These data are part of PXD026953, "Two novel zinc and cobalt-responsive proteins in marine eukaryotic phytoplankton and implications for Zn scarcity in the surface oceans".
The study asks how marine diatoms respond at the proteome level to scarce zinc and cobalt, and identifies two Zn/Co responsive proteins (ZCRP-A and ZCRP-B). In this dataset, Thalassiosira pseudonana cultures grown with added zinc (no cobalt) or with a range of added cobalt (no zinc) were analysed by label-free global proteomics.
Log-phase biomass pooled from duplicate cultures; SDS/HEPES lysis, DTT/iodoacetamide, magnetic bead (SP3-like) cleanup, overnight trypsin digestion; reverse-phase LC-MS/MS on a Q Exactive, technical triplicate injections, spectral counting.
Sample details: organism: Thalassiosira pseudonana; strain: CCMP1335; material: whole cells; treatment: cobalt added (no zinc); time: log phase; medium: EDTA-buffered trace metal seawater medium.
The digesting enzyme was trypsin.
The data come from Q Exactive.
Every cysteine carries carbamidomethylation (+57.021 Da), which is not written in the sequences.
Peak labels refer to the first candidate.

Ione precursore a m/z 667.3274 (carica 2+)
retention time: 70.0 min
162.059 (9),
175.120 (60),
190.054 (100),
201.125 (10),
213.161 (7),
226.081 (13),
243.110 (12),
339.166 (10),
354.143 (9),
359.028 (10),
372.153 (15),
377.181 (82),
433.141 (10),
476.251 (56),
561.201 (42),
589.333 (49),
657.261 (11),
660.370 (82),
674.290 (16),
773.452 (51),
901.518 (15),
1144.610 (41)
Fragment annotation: 162.06 -> a1+, 175.12 -> y1+, 190.05 -> b1+, 213.16 -> internal LV, 243.11 -> internal NQ, 354.14 -> internal ENQ-H2O, 372.15 -> internal ENQ, 377.18 -> y3+, 433.14 -> b3+, 476.25 -> y4+, 561.20 -> b4+, 589.33 -> y5+, 657.26 -> b5-NH3+, 660.37 -> y6+, 674.29 -> b5+, 773.45 -> y7+, 901.52 -> y8+, 1144.61 -> y10+
Call: [+42.0106]-M[+15.9949]ENQLALVSDR
Assignment confidence: very strong
Calculated mass: 1332.6344 Da; Error: +4.4 ppm; Cleavages seen: 8 of 10; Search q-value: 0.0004; Protein: Uncharacterized protein (THAPSDRAFT_2496, B8BUI9); Stretches of unproven order: E2-N3, S9-D10